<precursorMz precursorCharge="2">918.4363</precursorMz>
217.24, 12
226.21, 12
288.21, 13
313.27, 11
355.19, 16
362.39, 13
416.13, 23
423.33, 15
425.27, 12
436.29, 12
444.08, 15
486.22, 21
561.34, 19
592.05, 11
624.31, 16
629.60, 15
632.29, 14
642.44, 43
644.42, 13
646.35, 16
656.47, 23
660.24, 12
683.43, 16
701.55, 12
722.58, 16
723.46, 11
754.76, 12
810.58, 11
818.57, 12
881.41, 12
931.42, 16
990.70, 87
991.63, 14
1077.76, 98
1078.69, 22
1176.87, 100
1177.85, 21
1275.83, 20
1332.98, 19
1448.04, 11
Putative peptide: DTN(+0.98)GDGVVSPQEAAAYIK - 75%
Labelled peaks: b2 (217.24), y3 (423.33), b5-H2O (486.22), b6 (561.34), y12-H2O++ (629.60), a7 (632.29), b7-H2O (642.44), b7 (660.24), y16++ (810.58), y9 (990.70), y9 13C (991.63), y10 (1077.76), y10 13C (1078.69), y11 (1176.87), y11 13C (1177.85), y12 (1275.83), y13 (1332.98), y14 (1448.04)

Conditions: The digesting enzyme was trypsin. For these spectra the fragmentation method was HCD. Fragment m/z values are accurate only to about 0.5.